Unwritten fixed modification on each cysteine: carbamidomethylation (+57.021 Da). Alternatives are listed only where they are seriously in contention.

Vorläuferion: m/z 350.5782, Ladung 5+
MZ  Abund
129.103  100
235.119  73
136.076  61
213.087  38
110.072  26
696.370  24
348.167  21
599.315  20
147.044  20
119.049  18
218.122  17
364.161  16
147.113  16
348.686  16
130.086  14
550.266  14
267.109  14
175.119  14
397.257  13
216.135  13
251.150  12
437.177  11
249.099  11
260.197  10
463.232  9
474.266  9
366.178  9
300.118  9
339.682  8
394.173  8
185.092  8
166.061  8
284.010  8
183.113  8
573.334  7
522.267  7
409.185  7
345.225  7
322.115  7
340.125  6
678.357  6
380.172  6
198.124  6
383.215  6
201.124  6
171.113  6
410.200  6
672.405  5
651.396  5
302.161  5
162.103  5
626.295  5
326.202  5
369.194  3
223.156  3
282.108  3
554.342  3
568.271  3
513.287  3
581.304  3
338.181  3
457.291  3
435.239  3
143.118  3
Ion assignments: {"110.072": "H immonium", "129.103": "y1-H2O", "130.086": "y1-NH3", "136.076": "Y immonium", "147.113": "y1", "260.197": "y2", "282.108": "int PDS-H2O", "300.118": "int PDS", "322.115": "int SDH-H2O", "339.682": "y6-H2O++", "340.125": "int SDH", "348.167": "int HEV-H2O", "348.686": "y6++", "364.161": "int PHE", "366.178": "int HEV", "380.172": "b3-H2O", "397.257": "y3", "437.177": "int PSDH", "463.232": "int PHEV", "550.266": "int PSDHL", "581.304": "y5-H2O", "599.315": "y5", "626.295": "b5", "678.357": "y6-H2O", "696.370": "y6"}
Possible identities:
  YPHEVPDSKPSDHLK - fairly confident
Modifications: none; Formula: C78H117N21O25; Matched intensity: 53%; Backbone bonds with an ion: 6 of 14; Protein: MAX gene-associated protein (MGA, Q8IWI9); Organism: Homo sapiens; Measured neutral mass: 1747.855 Da

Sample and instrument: The biological material was derived from Homo sapiens. The peptides come from proteins digested with trypsin. Fragmentation was done with HCD.